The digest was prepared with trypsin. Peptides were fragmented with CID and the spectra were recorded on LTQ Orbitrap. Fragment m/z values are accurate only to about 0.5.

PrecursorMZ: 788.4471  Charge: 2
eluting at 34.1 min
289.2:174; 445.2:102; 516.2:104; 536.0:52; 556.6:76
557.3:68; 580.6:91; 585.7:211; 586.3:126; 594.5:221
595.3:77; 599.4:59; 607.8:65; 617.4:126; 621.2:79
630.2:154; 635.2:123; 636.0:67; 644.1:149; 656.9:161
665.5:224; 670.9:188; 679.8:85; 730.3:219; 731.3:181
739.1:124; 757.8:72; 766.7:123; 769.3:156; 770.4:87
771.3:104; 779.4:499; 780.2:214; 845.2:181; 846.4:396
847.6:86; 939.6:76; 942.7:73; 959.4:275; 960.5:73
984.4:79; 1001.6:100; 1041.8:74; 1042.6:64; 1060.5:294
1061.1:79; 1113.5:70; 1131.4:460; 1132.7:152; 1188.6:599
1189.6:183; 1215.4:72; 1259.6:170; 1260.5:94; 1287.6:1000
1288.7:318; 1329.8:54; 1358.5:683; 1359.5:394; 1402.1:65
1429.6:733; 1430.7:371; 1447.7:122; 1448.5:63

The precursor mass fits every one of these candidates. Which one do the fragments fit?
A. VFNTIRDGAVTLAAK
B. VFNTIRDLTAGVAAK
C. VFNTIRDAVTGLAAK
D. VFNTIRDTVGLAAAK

The answer is B. Compare the matched b and y ions: 15 for A, 23 for B, 15 for C and 15 for D.

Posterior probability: 99%
Ion assignments: {"y3": 289.2, "y5": 445.2, "y6": 516.2, "b5-H2O": 557.3, "y7": 617.4, "y13(2+)": 665.5, "b13(2+)": 679.8, "y8": 730.3, "y14(2+)": 739.1, "precursor-H2O(2+)": 779.4, "y9": 845.2, "b7": 846.4, "b7 iso1": 847.6, "b8": 959.4, "b8 iso1": 960.5, "y10-NH3": 984.4, "y10": 1001.6, "b9": 1060.5, "b10-H2O": 1113.5, "b10": 1131.4, "b11": 1188.6, "b11 iso1": 1189.6, "y12": 1215.4, "a12": 1259.6, "b12": 1287.6, "b12 iso1": 1288.7, "y13": 1329.8, "b13": 1358.5, "b13 iso1": 1359.5, "b14": 1429.6, "b14 iso1": 1430.7}